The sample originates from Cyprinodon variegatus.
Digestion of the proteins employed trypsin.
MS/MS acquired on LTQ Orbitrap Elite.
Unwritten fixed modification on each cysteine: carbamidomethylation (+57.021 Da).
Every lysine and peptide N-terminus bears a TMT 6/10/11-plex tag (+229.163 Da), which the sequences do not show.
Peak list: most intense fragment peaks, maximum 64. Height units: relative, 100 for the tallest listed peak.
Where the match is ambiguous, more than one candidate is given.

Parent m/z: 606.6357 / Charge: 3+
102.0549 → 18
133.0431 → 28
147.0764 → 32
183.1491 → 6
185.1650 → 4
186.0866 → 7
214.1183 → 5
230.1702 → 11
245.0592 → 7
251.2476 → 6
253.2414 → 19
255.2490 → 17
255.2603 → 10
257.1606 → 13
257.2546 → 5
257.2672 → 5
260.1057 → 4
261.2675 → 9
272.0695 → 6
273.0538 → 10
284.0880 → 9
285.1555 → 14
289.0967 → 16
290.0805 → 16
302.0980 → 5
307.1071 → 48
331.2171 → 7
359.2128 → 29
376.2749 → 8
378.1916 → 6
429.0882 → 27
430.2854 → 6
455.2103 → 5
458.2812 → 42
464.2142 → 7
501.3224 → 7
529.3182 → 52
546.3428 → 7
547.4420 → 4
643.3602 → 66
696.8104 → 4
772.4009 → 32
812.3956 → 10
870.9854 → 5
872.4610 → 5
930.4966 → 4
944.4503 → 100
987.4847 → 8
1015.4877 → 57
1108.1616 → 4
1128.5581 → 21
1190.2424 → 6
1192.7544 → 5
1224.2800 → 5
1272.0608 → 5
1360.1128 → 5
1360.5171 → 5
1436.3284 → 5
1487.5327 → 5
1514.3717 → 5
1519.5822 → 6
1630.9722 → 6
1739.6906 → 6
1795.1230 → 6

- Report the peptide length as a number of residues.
  16 amino acid residues.

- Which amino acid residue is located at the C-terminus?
  Glutamine, written Q.

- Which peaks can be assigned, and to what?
  102.05 [imm. E]; 133.04 [imm. C(cam)]; 147.08 [y1]; 186.09 [internal AN]; 214.12 [internal GGV]; 230.17 [cleaved tag]; 260.11 [internal VC]; 284.09 [internal EGD-H2O]; 285.16 [internal VAN]; 289.10 [y2-H2O]; 290.08 [y2-NH3]; 302.10 [internal EGD]; 307.11 [y2]; 331.22 [a1]; 359.21 [b1]; 430.29 [a2]; 458.28 [b2]; 501.32 [a3]; 529.32 [b3]; 643.36 [b4]; 772.40 [b5]; 812.40 [b6-NH3]; 944.45 [b7]; 1015.49 [b8]

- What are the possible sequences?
  EVANEGDALVAGGVCQ (confidence 99%)

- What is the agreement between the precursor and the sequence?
  The error is +1.3 ppm, given a calculated m/z of 606.6349.

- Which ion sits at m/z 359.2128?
  The annotation at m/z 359.2128 is b1, which stands for the first residue (E), charge 1+.